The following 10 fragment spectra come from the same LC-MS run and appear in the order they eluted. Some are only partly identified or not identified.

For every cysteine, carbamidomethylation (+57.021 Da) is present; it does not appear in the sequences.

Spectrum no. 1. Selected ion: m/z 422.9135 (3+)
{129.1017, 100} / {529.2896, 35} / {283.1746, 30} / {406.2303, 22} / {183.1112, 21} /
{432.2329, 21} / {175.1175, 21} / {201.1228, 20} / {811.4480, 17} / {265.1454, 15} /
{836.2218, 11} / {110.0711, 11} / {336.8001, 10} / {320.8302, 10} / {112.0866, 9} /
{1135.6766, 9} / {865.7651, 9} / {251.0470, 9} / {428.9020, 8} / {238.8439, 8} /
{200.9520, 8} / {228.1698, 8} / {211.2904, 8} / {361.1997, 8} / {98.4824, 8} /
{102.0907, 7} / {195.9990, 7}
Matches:
#1 EVVKPGKPAWR - 0.99
Modifications: none | Formula: C59H95N17O14 | Precursor error: -4.5 ppm | Matched intensity: 44% | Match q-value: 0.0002 | Species: Nitrospira moscoviensis
Marked peaks: 112.09 imm(R-NH3), 175.12 y1, 201.12 a2, 265.15 y4(2+), 283.17 int(KPG), 361.20 y2, 406.23 y7(2+), 432.23 y3, 529.29 y4, 811.45 y7

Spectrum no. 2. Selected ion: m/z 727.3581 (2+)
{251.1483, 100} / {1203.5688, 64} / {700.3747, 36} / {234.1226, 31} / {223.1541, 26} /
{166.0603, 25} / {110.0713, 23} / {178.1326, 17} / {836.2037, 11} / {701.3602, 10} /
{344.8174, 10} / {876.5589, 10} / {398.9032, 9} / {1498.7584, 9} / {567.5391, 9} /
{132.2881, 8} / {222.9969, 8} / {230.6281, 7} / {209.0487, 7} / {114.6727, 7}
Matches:
#1 HITMAHGSGGKAMR - 0.60
#2 other - 0.40
Marked peaks: 110.07 imm(H), 223.15 a2, 251.15 b2, 1203.57 y12

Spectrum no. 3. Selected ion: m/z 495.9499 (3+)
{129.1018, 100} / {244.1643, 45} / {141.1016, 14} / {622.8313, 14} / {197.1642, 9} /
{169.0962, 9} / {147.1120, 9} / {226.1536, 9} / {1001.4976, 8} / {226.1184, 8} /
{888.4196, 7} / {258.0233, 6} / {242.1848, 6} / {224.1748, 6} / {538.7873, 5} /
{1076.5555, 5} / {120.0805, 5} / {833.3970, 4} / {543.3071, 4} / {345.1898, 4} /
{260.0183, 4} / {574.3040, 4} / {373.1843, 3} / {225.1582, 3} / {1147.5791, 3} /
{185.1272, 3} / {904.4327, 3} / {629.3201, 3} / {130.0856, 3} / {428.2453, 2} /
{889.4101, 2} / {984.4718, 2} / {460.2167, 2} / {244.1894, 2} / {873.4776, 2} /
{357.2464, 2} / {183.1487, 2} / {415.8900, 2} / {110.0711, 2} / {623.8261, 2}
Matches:
#1 KLPAGFSNKGEIPK - 0.99
Modifications: none | Formula: C68H112N18O19 | Precursor error: -4.9 ppm | Matched intensity: 70% | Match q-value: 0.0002 | Species: Nitrospira moscoviensis
Marked peaks: 120.08 imm(F), 129.10 y1-H2O, 130.09 y1-NH3, 147.11 y1, 224.17 b2-H2O, 225.16 b2-NH3, 226.12 int(PAG), 226.15 y2-H2O, 242.18 b2, 244.16 y2, 357.25 y3, 373.18 int(PAGF), 428.25 int(KGEI), 460.22 int(PAGFS), 538.79 y10(2+), 543.31 y5, 574.30 y11(2+), 622.83 y12(2+)

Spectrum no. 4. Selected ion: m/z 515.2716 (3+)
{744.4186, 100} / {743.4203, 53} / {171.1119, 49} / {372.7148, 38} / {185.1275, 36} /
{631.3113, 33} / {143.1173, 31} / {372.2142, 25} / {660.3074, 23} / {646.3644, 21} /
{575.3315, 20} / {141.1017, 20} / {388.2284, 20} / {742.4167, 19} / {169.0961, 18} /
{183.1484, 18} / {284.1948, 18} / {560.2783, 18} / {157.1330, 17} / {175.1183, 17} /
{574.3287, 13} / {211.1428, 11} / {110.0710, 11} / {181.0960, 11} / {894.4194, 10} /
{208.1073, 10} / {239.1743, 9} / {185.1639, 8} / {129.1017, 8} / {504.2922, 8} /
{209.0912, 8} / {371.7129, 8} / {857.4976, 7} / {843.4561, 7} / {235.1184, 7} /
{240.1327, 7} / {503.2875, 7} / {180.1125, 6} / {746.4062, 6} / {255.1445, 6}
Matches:
#1 QPPILTPHPGEMAR - 0.60
#2 other - 0.40
Marked peaks: 110.07 imm(H), 175.12 y1, 208.11 b2-H2O, 209.09 b2-NH3, 660.31 y6, 894.42 y8

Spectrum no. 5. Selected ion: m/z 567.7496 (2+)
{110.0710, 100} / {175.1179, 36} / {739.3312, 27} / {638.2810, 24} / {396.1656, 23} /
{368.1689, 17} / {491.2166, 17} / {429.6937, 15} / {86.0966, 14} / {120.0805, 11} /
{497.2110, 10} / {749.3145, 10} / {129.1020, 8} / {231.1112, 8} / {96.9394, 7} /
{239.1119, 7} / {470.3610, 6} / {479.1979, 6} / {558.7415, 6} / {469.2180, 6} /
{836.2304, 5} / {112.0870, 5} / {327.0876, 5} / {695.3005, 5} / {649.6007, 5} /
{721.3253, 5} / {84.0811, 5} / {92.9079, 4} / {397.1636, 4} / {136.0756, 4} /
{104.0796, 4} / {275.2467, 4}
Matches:
#1 (-17.03)-QFHTFSNDR - 0.99
Modifications: cyclisation to pyroglutamate on the N-terminus | Formula: C50H67N15O16 | Precursor error: -3.9 ppm | Matched intensity: 78% | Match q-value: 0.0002
Marked peaks: 110.07 imm(H), 112.09 imm(R-NH3), 120.08 imm(F), 175.12 y1, 231.11 a2, 239.11 int(HT), 368.17 a3, 396.17 b3, 429.69 y7-H2O(2+), 469.22 a4, 479.20 b4-H2O, 491.22 y4, 497.21 b4, 558.74 precursor-H2O(2+), 638.28 y5, 721.33 y6-H2O, 739.33 y6

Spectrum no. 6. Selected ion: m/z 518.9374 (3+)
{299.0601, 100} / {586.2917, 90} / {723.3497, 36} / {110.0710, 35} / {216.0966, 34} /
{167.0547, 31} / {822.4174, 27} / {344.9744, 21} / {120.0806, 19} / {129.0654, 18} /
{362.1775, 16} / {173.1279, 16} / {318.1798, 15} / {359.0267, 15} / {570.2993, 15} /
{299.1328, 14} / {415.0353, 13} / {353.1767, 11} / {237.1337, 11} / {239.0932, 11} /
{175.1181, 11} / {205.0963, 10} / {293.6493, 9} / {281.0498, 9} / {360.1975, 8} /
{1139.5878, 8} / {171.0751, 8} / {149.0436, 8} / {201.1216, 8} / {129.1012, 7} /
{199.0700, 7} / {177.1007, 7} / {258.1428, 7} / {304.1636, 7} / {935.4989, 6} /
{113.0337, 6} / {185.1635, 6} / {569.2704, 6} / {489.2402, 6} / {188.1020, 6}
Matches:
#1 TNTVGFIVHPEANR - 0.99
Modifications: none | Formula: C68H107N21O21 | Precursor error: -3.0 ppm | Matched intensity: 64% | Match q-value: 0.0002 | Species: Nitrospira moscoviensis
Marked peaks: 110.07 imm(H), 120.08 imm(F), 173.13 int(TV-CO), 175.12 y1, 177.10 int(GF-CO), 188.10 a2, 199.07 b2-NH3, 201.12 int(TV), 205.10 int(GF), 216.10 b2, 237.13 int(VH), 258.14 int(TVG), 293.65 y5(2+), 299.13 b3-H2O, 304.16 int(VGF), 318.18 int(GFI), 353.18 y6-H2O(2+), 360.20 y3, 362.18 y6(2+), 489.24 y4, 569.27 y5-NH3, 570.30 y10(2+), 586.29 y5, 723.35 y6, 822.42 y7, 935.50 y8, 1139.59 y10

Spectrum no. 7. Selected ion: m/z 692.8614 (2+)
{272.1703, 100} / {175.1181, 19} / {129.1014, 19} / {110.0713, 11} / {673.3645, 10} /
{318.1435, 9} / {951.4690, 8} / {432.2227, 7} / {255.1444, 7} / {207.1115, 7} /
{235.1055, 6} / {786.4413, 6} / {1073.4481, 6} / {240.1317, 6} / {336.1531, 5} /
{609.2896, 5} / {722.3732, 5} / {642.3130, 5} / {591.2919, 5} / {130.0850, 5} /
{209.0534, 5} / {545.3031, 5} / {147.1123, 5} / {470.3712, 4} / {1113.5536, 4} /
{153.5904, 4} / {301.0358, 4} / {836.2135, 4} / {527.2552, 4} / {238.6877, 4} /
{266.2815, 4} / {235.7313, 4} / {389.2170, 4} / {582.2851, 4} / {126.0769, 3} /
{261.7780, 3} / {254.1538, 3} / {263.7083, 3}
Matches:
#1 LSVGDHLLYDPR - 0.90
Modifications: none | Formula: C62H97N17O19 | Precursor error: -4.6 ppm | Matched intensity: 49% | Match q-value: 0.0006 | Species: Nitrospira moscoviensis
Marked peaks: 110.07 imm(H), 175.12 y1, 255.14 y2-NH3, 272.17 y2, 591.29 b6-H2O, 609.29 b6, 722.37 b7, 1113.55 b10

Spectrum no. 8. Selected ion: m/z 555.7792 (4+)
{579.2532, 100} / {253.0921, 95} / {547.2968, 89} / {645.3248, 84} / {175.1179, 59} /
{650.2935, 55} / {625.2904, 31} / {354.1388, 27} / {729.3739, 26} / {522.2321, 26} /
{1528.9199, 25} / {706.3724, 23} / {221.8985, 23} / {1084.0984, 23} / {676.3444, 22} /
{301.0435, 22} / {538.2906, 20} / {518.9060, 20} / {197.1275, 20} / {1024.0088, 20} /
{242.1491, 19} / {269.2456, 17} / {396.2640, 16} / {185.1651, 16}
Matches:
#1 DHGTTLVLVTHDPALAGSMER - 0.90
Modifications: none | Formula: C94H154N28O32S | Precursor error: -5.7 ppm | Matched intensity: 59% | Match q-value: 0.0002 | Species: Nitrospira moscoviensis
Marked peaks: 175.12 y1, 242.15 int(LAG), 253.09 b2, 354.14 int(THD), 522.23 y4, 579.25 y5, 625.29 b6, 645.32 b12(2+), 650.29 y6, 729.37 b14(2+)

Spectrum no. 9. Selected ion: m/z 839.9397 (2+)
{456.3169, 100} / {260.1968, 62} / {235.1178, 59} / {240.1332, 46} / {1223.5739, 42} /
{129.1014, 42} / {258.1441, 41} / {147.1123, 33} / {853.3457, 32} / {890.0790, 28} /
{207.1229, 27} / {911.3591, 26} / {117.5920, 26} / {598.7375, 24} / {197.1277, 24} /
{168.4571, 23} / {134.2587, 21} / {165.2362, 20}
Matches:
#1 IGSLPHSFPDGDPVLK - 0.90
Modifications: none | Formula: C77H119N19O23 | Precursor error: -4.6 ppm | Matched intensity: 70% | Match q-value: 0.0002 | Species: Nitrospira moscoviensis
Marked peaks: 129.10 y1-H2O, 147.11 y1, 197.13 int(PV), 207.12 int(PH-CO), 235.12 int(PH), 240.13 b3-H2O, 258.14 b3, 260.20 y2, 456.32 y4, 1223.57 b12

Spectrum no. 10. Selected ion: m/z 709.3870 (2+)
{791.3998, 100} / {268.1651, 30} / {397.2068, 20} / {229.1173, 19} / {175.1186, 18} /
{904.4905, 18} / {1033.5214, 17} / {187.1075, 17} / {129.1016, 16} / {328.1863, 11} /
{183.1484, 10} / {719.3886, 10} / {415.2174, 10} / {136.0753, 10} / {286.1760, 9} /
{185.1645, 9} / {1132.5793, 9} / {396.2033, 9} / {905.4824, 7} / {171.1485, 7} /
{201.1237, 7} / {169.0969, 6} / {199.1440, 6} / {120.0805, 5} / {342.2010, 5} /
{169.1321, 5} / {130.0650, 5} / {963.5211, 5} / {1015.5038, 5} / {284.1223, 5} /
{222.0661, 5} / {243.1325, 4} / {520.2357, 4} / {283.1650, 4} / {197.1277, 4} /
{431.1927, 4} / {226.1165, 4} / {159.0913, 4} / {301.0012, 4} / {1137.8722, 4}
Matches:
#1 VSVVEIPGEFSVR - 0.99
Modifications: none | Formula: C64H104N16O20 | Precursor error: -1.3 ppm | Matched intensity: 76% | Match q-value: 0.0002 | Species: Nitrospira moscoviensis
Marked peaks: 120.08 imm(F), 169.10 b2-H2O, 171.15 int(VV-CO), 175.12 y1, 187.11 b2, 199.14 int(VV), 201.12 int(VE-CO), 229.12 int(VE), 243.13 int(EI), 268.17 b3-H2O, 284.12 int(PGE), 286.18 b3, 328.19 int(VVE), 342.20 int(VEI), 396.20 y7(2+), 397.21 int(EIPG), 415.22 int(SVVE), 431.19 int(PGEF), 791.40 y7, 904.49 y8, 1015.50 y9-H2O, 1033.52 y9, 1132.58 y10

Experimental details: Organism of origin: Nitrospira moscoviensis. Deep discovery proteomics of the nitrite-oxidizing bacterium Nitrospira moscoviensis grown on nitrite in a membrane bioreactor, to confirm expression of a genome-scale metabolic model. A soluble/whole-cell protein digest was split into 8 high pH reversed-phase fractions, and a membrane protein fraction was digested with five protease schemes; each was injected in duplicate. The digesting enzyme was trypsin. Run on Q Exactive.